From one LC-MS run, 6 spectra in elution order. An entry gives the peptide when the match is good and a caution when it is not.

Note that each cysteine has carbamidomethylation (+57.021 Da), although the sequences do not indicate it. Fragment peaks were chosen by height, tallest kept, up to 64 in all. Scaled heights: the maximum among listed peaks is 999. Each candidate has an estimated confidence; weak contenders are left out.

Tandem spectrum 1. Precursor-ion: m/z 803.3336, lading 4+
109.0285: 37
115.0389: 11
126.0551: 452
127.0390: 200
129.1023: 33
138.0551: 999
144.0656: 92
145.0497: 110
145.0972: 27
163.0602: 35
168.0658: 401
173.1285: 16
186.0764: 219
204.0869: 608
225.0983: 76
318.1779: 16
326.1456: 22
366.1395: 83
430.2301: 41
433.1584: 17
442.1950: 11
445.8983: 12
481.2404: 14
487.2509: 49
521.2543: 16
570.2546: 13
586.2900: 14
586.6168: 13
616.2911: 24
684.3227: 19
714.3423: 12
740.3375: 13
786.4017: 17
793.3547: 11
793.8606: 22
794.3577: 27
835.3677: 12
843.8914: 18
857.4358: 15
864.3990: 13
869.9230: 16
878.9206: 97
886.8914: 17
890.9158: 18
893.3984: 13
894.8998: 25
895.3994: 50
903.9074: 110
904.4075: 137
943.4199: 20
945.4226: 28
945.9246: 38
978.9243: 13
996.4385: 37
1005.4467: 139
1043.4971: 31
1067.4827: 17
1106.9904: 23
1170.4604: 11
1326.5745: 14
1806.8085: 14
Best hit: SHTNTSHVMQYGNK carrying about 1607 Da of N-glycan of unsettled composition (90%)
Explained peaks: [(318.18, "y3 +GNK"), (481.24, "y4 +Y"), (740.34, "y6 +MQ"), (225.10, "b2 +SH"), (326.15, "b3 +T"), (864.40, "b8"), (129.10, "y1-18"), (138.06, "HexNAc fragment oxonium"), (144.07, "HexNAc fragment oxonium"), (168.07, "HexNAc-2H2O oxonium"), (186.08, "HexNAc-H2O oxonium"), (204.09, "HexNAc oxonium"), (366.14, "HexHexNAc oxonium"), (903.91, "Y1^2"), (1005.45, "Y2^2"), (1806.81, "Y1"), (904.41, "Y1^2 13C")]

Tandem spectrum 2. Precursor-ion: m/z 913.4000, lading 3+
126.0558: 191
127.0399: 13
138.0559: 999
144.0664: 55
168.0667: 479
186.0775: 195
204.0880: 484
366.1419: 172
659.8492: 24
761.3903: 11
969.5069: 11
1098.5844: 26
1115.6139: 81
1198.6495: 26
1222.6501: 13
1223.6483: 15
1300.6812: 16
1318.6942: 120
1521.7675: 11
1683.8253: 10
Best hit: no peptide assigned

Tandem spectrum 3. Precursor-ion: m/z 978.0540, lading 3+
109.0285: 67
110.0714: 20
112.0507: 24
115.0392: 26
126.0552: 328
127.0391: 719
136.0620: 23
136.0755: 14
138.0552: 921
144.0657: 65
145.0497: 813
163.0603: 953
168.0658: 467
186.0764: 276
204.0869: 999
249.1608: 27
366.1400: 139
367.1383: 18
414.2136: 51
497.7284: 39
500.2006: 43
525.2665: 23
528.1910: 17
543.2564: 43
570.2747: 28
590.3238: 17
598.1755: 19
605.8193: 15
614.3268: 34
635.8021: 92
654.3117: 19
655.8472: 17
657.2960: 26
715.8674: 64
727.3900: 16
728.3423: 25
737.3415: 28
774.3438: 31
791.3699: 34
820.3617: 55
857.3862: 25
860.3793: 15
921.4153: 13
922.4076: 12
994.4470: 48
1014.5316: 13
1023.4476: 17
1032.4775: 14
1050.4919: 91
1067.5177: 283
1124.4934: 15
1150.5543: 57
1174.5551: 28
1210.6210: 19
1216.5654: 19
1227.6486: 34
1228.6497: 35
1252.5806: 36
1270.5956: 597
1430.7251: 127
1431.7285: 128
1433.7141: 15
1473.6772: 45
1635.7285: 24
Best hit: YIHEN[+1864.6342]YTK (90%)
Explained peaks: [(525.27, "y4"), (654.31, "y5 +E"), (791.37, "y6 +H"), (414.21, "b3 +YIH"), (543.26, "b4 +E"), (657.30, "b5 +N"), (820.36, "b6 +Y"), (921.42, "b7 +T"), (774.34, "y6-17"), (249.16, "a2"), (138.06, "HexNAc fragment oxonium"), (144.07, "HexNAc fragment oxonium"), (168.07, "HexNAc-2H2O oxonium"), (186.08, "HexNAc-H2O oxonium"), (204.09, "HexNAc oxonium"), (366.14, "HexHexNAc oxonium"), (528.19, "Hex2HexNAc oxonium"), (635.80, "Y1^2"), (737.34, "Y2^2"), (1067.52, "Y0"), (1270.60, "Y1"), (1473.68, "Y2"), (1635.73, "Y3"), (110.07, "imm(H)"), (136.08, "imm(Y)")]

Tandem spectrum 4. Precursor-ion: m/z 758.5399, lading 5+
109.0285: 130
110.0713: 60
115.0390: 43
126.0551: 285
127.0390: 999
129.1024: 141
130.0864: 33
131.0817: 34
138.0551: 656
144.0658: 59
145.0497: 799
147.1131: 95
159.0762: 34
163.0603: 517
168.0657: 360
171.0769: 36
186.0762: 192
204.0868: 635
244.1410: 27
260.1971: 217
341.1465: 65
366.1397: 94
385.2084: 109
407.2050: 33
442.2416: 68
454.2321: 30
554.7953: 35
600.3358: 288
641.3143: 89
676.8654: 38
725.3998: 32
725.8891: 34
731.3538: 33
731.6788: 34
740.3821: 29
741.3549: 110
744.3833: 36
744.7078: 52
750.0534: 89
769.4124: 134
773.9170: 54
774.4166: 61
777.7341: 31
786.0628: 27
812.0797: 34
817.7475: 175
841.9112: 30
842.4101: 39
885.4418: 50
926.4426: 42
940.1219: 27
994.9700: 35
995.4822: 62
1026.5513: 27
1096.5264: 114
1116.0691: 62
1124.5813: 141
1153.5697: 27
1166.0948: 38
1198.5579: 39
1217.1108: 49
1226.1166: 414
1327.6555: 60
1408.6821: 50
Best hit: SRYPHKPEIN[+1540.5285]STTHPGADLK (90%)
Explained peaks: [(147.11, "y1 +K"), (260.20, "y2 +L"), (600.34, "y6"), (740.38, "y14^2"), (244.14, "b2 +SR"), (407.21, "b3 +Y"), (641.31, "b5 +PH"), (769.41, "b6 +K"), (385.21, "b6^2"), (554.80, "b9^2 +PEI"), (994.97, "b18^2"), (129.10, "y1-18"), (130.09, "y1-17"), (138.06, "HexNAc fragment oxonium"), (144.07, "HexNAc fragment oxonium"), (168.07, "HexNAc-2H2O oxonium"), (186.08, "HexNAc-H2O oxonium"), (204.09, "HexNAc oxonium"), (366.14, "HexHexNAc oxonium"), (750.05, "Y0^3"), (817.75, "Y1^3"), (885.44, "Y2^3"), (1124.58, "Y0^2"), (1226.12, "Y1^2"), (1327.66, "Y2^2"), (1408.68, "Y3^2"), (341.15, "PGAD internal"), (454.23, "PEIN internal"), (110.07, "imm(H)")]

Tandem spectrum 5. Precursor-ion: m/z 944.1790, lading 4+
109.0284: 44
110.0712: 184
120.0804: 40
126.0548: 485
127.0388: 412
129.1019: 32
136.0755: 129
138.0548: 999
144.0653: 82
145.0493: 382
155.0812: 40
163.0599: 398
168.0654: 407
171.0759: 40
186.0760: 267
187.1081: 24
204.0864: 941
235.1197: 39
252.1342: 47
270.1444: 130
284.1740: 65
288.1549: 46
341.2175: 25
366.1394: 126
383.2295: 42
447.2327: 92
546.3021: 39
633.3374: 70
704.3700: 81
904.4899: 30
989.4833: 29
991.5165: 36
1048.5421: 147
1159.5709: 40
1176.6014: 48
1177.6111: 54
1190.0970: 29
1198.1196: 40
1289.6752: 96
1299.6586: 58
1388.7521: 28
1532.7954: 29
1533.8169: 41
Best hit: VSTLYANN[+1378.4757]GSVLQGSTVASVYHK (90%)
Explained peaks: [(284.17, "y2 +HK"), (447.23, "y3 +Y"), (546.30, "y4 +V"), (633.34, "y5 +S"), (704.37, "y6 +A"), (904.49, "y8 +TV"), (991.52, "y9 +S"), (1048.54, "y10 +G"), (1176.60, "y11 +Q"), (1289.68, "y12 +L"), (1388.75, "y13 +V"), (1532.80, "y15 +GS"), (187.11, "b2 +VS"), (288.15, "b3 +T"), (129.10, "y1-18"), (1159.57, "y11-17"), (270.14, "b3-18"), (383.23, "b4-18"), (989.48, "b10-18"), (138.05, "HexNAc fragment oxonium"), (144.07, "HexNAc fragment oxonium"), (168.07, "HexNAc-2H2O oxonium"), (186.08, "HexNAc-H2O oxonium"), (204.09, "HexNAc oxonium"), (366.14, "HexHexNAc oxonium"), (1198.12, "Y0^2"), (1299.66, "Y1^2"), (341.22, "VLQ internal"), (110.07, "imm(H)"), (136.08, "imm(Y)"), (1177.61, "y11 13C")]

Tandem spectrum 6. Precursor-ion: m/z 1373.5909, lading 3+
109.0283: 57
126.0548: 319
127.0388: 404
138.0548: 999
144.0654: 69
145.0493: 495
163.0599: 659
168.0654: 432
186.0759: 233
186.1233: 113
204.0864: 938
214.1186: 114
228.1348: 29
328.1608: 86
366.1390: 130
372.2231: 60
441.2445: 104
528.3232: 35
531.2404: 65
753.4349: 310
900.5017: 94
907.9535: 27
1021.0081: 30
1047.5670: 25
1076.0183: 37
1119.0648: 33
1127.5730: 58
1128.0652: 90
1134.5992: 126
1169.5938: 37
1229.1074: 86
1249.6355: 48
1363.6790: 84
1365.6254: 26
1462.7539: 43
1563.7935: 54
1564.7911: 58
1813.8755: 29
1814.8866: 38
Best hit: NVNISYTVNDSFFPQRPQK + an N-glycan of composition HexNAc2Hex9 (+1864.634 Da) (site open) (90%)
Explained peaks: [(372.22, "y3 +PQK"), (528.32, "y4 +R"), (753.43, "y6 +PQ"), (900.50, "y7 +F"), (1047.57, "y8 +F"), (1134.60, "y9 +S"), (1249.64, "y10 +D"), (1363.68, "y11 +N"), (1462.75, "y12 +V"), (1563.79, "y13 +T"), (1813.88, "y15 +SY"), (1021.01, "y17^2 +NI"), (214.12, "b2 +NV"), (328.16, "b3 +N"), (441.24, "b4 +I"), (186.12, "a2"), (138.05, "HexNAc fragment oxonium"), (144.07, "HexNAc fragment oxonium"), (168.07, "HexNAc-2H2O oxonium"), (186.08, "HexNAc-H2O oxonium"), (204.09, "HexNAc oxonium"), (366.14, "HexHexNAc oxonium"), (1127.57, "Y0^2"), (1229.11, "Y1^2"), (228.13, "NI internal"), (1128.07, "Y0^2 13C"), (1564.79, "y13 13C"), (1814.89, "y15 13C")]

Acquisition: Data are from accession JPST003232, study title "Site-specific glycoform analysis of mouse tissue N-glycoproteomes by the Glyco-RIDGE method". The sample is from Mus musculus. The sample: material: liver. Digested with trypsin. Instrument = LTQ Orbitrap Velos.